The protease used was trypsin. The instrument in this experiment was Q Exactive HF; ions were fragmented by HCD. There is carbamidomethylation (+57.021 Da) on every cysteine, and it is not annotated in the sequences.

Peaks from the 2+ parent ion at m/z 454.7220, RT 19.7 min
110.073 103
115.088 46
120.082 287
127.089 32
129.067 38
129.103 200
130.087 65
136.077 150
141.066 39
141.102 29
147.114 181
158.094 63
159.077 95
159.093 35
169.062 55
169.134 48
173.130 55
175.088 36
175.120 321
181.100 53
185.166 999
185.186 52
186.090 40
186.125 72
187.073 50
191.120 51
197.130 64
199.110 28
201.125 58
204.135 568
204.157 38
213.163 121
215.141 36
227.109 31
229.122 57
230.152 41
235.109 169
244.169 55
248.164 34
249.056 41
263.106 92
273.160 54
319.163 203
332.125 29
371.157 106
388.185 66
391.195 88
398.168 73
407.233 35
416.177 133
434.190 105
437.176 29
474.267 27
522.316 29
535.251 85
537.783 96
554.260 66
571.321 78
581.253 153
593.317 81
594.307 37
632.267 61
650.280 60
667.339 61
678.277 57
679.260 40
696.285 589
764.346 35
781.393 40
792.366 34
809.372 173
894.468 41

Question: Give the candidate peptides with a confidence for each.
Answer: VIDFS(fo)DGK, good, 90%

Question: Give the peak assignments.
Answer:
immonium F: 120.082
y1-H2O: 129.103
y1-NH3: 130.087
y1: 147.114
a2: 185.166
y2-H2O: 186.125
y2: 204.135
b2: 213.163
internal-DF-CO: 235.109
internal-DF: 263.106
y3: 319.163
y4-H2O: 416.177
y4: 434.190
y5: 581.253
y6-H2O: 678.277
y6-NH3: 679.260
y6: 696.285
y7: 809.372

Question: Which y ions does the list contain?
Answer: y1, y2, y3, y4, y5, y6 and y7.

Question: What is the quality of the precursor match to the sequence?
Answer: The computed m/z is 454.7216; the error is therefore +0.8 ppm.

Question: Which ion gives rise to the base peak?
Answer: The identity of the m/z 185.166 peak is a2: the first 2 residues (VI), charge 1+, minus CO.